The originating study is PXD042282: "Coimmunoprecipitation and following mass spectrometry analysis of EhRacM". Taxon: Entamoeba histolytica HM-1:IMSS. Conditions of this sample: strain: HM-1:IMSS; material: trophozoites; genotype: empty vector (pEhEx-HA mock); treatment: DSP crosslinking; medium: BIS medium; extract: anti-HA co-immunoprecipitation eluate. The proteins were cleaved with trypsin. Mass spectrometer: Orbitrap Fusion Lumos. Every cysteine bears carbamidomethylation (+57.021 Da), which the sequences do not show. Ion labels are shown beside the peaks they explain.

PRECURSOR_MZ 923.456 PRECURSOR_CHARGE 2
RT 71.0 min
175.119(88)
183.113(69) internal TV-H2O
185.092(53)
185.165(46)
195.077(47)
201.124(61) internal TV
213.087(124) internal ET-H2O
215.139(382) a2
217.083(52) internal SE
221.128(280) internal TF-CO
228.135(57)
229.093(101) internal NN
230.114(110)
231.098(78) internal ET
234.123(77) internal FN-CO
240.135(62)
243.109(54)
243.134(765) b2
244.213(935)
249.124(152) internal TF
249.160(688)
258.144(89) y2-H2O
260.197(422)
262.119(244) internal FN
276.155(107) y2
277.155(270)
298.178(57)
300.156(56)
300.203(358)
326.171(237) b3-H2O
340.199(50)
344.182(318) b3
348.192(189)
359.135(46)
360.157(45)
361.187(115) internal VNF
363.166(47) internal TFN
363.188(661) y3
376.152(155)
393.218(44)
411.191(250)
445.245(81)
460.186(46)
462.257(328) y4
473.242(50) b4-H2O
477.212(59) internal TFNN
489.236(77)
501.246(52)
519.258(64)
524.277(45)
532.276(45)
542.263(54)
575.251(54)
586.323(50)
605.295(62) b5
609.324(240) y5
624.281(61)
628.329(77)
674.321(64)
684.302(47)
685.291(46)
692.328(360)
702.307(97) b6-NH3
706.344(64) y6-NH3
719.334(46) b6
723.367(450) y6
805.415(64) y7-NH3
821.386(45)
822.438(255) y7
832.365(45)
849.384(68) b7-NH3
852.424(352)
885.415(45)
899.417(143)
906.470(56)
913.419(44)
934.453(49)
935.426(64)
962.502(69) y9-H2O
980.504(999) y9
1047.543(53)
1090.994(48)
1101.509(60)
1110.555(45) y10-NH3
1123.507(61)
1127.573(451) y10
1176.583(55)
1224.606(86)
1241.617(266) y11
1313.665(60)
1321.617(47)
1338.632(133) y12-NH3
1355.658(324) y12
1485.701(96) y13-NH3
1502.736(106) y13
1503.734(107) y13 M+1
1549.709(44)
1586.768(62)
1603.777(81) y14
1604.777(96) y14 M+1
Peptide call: IETFNNFGTVNFVSEK
Confidence: confident
Theoretical neutral mass: 1844.8945 Da; Species: Entamoeba histolytica